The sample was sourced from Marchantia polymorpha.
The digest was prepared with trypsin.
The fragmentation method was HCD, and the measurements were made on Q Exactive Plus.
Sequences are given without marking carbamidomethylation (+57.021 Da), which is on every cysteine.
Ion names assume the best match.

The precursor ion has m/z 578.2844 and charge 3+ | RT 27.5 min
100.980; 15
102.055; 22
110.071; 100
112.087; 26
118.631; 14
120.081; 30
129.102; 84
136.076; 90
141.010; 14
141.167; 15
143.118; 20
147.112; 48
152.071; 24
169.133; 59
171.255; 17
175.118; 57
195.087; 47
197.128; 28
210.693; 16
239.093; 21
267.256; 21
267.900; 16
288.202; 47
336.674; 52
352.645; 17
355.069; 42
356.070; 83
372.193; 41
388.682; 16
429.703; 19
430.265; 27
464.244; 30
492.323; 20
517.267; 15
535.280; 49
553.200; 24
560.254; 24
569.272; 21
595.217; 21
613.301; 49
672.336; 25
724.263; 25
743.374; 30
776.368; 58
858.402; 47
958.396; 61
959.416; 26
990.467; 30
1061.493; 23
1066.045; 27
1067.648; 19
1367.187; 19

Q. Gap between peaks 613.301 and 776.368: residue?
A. Here the gap is 163.067, a match for tyrosine (Y) with its residue mass of 163.063.

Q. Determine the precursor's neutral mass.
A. It comes to 1731.831 Da, via (m/z − 1.00728) × 3.

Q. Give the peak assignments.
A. 110.071: immonium H; 112.087: immonium R-NH3; 136.076: immonium Y; 175.118: y1; 336.674: y6^2+; 372.193: y7^2+; 388.682: b6^2+; 429.703: y8^2+; 464.244: y4; 517.267: y5-H2O; 535.280: y5; 613.301: b5; 672.336: y6; 743.374: y7; 776.368: b6; 858.402: y8; 990.467: b8; 1061.493: b9

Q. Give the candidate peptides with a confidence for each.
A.
* RQDVNYVN(+0.98)AHATSTR (prob. 99%)

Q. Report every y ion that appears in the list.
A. y1, y4, y5, y6, y7 and y8.

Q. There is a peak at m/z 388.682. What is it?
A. The ion at m/z 388.682 is b6^2+, corresponding to the first 6 residues (RQDVNY), charge 2+.